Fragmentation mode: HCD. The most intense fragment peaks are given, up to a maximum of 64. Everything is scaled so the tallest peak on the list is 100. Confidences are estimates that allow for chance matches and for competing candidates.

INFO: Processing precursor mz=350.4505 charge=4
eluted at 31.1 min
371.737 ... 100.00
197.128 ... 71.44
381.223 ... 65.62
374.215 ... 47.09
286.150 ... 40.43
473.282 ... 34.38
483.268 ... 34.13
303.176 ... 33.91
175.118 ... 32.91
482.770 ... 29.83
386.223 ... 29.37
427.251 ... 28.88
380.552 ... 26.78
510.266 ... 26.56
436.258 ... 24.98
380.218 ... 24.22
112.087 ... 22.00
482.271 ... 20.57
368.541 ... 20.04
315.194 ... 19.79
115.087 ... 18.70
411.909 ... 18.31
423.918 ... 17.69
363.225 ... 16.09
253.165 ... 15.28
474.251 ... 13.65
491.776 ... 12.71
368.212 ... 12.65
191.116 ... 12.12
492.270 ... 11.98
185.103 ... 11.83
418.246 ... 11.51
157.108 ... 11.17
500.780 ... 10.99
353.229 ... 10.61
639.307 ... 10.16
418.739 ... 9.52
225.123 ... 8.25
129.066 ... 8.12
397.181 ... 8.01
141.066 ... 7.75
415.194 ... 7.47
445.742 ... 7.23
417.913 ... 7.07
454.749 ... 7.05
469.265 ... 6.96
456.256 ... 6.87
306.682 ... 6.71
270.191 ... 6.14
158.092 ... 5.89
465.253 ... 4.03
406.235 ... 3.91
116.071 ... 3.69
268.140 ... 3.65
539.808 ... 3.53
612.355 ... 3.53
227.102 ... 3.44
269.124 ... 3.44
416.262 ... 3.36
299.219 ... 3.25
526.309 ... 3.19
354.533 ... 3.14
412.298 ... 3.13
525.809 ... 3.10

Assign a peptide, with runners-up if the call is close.
ELREELRGLQR
Match confidence: secure, 99%

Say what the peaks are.
112.087 = imm R-NH3; 157.108 = y1-H2O; 158.092 = y1-NH3; 175.118 = y1; 191.116 = b3-H2O^2; 225.123 = b2-H2O; 270.191 = int LR; 286.150 = y2-NH3; 303.176 = y2; 306.682 = y5-NH3^2; 315.194 = y5^2; 363.225 = y6-NH3^2; 371.737 = y6^2; 381.223 = b3-H2O; 386.223 = y9^3; 397.181 = int REE-H2O; 415.194 = int REE; 416.262 = y3; 423.918 = y10^3; 427.251 = y7-H2O^2; 436.258 = y7^2; 454.749 = b7-H2O^2; 456.256 = y4-NH3; 473.282 = y4; 491.776 = y8-H2O^2; 492.270 = b8^2; 500.780 = y8^2; 510.266 = b4-H2O; 539.808 = b9-H2O^2; 612.355 = y5-NH3; 639.307 = b5-H2O

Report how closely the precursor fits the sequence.
The expected m/z is 350.4508, making the error -0.7 ppm.

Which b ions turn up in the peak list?
b8.

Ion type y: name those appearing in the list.
y1, y2, y3, y4, y5, y6, y7, y8, y9 and y10.